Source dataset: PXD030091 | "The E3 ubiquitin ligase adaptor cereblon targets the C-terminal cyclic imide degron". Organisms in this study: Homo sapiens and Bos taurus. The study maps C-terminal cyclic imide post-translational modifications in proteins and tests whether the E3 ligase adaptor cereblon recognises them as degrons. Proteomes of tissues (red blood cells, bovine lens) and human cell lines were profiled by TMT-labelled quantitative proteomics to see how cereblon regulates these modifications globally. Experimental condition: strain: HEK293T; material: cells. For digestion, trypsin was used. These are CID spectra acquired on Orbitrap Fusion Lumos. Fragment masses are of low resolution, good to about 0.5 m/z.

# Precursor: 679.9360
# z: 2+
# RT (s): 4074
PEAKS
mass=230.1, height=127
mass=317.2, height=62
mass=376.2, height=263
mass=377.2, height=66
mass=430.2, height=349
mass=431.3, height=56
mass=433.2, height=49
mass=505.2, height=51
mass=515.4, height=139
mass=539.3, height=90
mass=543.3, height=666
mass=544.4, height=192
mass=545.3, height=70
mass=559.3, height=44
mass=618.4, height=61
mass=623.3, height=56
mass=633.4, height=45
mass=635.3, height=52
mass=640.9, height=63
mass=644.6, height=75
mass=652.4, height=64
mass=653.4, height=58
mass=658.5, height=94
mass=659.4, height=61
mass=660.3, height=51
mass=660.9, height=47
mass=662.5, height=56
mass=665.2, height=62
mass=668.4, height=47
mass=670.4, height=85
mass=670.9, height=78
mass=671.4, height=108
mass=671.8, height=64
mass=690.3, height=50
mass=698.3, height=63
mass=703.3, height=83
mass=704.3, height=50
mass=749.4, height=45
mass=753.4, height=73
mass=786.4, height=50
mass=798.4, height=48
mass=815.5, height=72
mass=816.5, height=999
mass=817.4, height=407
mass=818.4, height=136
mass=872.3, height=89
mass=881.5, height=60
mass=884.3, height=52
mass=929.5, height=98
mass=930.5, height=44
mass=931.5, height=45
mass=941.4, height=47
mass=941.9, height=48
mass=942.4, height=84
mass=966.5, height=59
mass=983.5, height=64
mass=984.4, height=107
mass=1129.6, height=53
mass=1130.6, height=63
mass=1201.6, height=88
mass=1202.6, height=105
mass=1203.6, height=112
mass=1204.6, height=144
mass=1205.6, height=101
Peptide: (+229.16)-SLIPTLEK(+229.16)
Conf.: 98%
PTMs: a TMT 6/10/11-plex tag on the N-terminus and a TMT 6/10/11-plex tag on K8 | Elemental formula: C57[13C]8H113N11[15N]2O17 | Mass error: -0.9 ppm | Bonds covered: 6 of 7 | Stretches of unproven order: P4-T5
Fragment matches:
816.5  y(5)
543.3  b(3)
817.4  y(5) M+1
430.2  b(2)
376.2  y(1)
544.4  b(3) M+1
515.4  a(3)
929.5  y(6)
670.9  prec-H2O²⁺
377.2  y(1) M+1
983.5  b(7)
317.2  b(1)
618.4  y(3)
431.3  b(2) M+1
505.2  y(2)
798.4  y(5)-H2O
930.5  y(6) M+1